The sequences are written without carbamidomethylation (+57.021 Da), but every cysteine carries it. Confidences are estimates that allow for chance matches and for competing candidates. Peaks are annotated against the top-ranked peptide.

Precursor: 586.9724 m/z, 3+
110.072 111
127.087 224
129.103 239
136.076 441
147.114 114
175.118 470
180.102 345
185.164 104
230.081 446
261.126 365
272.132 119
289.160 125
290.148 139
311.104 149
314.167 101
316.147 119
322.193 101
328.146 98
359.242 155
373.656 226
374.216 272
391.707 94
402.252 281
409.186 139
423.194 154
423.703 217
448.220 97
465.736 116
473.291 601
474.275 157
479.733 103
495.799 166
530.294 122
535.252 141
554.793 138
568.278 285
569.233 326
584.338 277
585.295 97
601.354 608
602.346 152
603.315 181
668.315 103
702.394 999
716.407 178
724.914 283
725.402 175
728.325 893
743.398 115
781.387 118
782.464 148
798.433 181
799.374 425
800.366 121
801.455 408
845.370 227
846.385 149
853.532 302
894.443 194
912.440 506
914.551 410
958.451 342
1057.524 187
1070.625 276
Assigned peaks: 175.118 = y1 | 289.160 = y2 | 402.252 = y3 | 473.291 = y4 | 601.354 = y5 | 702.394 = y6 | 801.455 = y7 | 914.551 = y8 | 1070.625 = y10 | 724.914 = y14(2+) | 798.433 = y15(2+) | 311.104 = b2 | 373.656 = b7(2+) | 845.370 = b8 | 423.194 = b8(2+) | 958.451 = b9 | 479.733 = b9(2+) | 1057.524 = b10 | 272.132 = y2-17 | 716.407 = y14-17(2+) | 110.072 = imm(H) | 136.076 = imm(Y)
Sequence: YM[Oxidation]SGPHGVLVTQAINR (confidence 99%)
Modified residues: oxidation on M2
Calculated monoisotopic mass: 1757.8883 Da
Precursor mass error: +4.0 ppm
Matched intensity: 44%
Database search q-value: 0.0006
Neutral mass: 1757.895 Da
Order not fixed by the main ion series: S3-H6

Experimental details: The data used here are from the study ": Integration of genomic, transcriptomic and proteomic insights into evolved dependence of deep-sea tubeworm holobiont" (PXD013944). The sample: organism: Paraescarpia echinospica with endosymbiont; material: trophosome; setting: deep-sea cold seep. The peptides come from proteins digested with trypsin. Mass spectrometer used: LTQ Orbitrap.